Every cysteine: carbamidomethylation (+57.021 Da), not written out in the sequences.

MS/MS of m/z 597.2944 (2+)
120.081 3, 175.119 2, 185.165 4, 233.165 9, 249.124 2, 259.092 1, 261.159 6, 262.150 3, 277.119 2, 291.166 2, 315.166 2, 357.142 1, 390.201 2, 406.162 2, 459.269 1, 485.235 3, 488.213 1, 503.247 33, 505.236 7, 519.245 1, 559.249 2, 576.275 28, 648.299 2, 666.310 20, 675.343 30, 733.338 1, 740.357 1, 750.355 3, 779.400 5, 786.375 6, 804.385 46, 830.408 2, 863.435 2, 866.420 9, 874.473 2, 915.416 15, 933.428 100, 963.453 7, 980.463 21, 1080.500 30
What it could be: {"LFEEVANESR": 0.99}
Mods: none
Calculated monoisotopic mass: 1192.5724 Da
Precursor mass error: +1.5 ppm
Source protein: Protein disulfide-isomerase (BN1205_009420, A0A0F7UU04)
Residues: 170-179
Fragment ions:
mz,ion
933.428,y(8)
804.385,y(7)
1080.500,y(9)
675.343,y(6)
576.275,y(5)
915.416,b(8)-NH3
233.165,a(2)
505.236,y(4)
786.375,b(7)-NH3
261.159,b(2)
120.081,immonium F
262.150,y(2)
390.201,b(3)
277.119,internal-FE
559.249,y(5)-NH3
406.162,internal-FEE
249.124,internal-FE-CO
175.119,y(1)
259.092,internal-EE
488.213,y(4)-NH3
519.245,b(4)

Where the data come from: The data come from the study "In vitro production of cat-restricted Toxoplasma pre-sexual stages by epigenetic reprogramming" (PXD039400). Organisms in this study: Homo sapiens and Toxoplasma gondii RH. Peptides were generated by digestion with trypsin. Which instrument? Q Exactive HF.